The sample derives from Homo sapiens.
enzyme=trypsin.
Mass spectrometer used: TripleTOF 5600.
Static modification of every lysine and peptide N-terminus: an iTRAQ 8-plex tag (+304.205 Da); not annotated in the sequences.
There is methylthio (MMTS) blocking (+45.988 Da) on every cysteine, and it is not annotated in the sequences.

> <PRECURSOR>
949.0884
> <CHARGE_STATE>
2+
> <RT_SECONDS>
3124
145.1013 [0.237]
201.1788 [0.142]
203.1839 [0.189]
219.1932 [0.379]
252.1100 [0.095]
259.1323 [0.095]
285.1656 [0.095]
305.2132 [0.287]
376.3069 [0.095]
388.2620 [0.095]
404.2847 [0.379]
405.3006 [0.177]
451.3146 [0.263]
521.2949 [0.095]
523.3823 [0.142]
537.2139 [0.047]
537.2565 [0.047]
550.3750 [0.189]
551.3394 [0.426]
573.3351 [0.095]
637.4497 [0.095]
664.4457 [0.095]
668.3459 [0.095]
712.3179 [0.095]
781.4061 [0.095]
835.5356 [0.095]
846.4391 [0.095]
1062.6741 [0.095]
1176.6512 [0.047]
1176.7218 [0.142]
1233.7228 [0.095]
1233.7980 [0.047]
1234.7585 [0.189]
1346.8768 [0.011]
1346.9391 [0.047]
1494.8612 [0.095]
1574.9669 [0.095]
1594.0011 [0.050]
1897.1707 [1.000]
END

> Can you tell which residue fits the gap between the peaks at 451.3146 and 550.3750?
They sit 99.0604 apart, and that matches valine (V) (residue mass 99.0684).

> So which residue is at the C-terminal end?
Lysine (K).

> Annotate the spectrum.
451.31 = y1 +K | 550.38 = y2 +V | 835.54 = y5 +TAL | 1062.67 = y7 +LN | 1176.72 = y8 +N | 1233.72 = y9 +G | 404.28 = b1 +V | 551.34 = b2 +F | 664.45 = b3 +I

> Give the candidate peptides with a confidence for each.
* VFIGNLNTALVK: 98%

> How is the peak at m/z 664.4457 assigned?
m/z: 664.4457 | Ion: b3 | Description: the first 3 residues (VFI), charge 1+

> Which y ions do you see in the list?
y1, y2, y5, y7, y8 and y9.

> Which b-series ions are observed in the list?
b1, b2 and b3.

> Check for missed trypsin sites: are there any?
It has none.